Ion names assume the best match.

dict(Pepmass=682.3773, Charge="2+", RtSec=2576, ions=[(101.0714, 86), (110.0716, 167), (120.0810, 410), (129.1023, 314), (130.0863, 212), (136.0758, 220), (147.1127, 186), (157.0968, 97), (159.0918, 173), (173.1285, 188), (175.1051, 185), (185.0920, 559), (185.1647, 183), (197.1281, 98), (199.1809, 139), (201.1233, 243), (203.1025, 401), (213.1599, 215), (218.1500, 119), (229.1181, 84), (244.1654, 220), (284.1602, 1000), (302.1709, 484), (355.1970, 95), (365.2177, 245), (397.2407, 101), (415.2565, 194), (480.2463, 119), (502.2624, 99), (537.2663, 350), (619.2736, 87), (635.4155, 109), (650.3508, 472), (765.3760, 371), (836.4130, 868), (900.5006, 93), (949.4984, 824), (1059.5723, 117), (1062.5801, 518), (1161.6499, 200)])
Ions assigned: [(147.11, "y1 +K"), (218.15, "y2 +A"), (365.22, "y3 +F"), (480.25, "y4 +D"), (537.27, "y5 +G"), (650.35, "y6 +I"), (765.38, "y7 +D"), (836.41, "y8 +A"), (949.50, "y9 +L"), (1062.58, "y10 +L"), (1161.65, "y11 +V"), (203.10, "b2 +TT"), (302.17, "b3 +V"), (415.26, "b4 +L"), (129.10, "y1-H2O"), (130.09, "y1-NH3"), (201.12, "y2-NH3"), (185.09, "b2-H2O"), (284.16, "b3-H2O"), (397.24, "b4-H2O"), (175.11, "a2"), (185.16, "internal-VL-CO"), (213.16, "internal-VL"), (229.12, "internal-DI"), (120.08, "imm. F")]
Sequence: TTVLLADIGDFAK
How sure: 0.99
Chemical formula: C62H102N14O20
Monoisotopic mass: 1362.7395 Da
Error: +0.4 ppm
Bond coverage: 11 of 12
Neutral mass: 1362.740 Da
Stretches of unproven order: none

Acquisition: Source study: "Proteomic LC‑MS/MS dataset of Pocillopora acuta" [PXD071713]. Organism: Pocillopora acuta. Conditions of this sample: material: whole larvae (pool of 10); time: stage 4 settler. The proteins had been digested by trypsin. MS2 spectra: HCD, acquired on Q Exactive HF.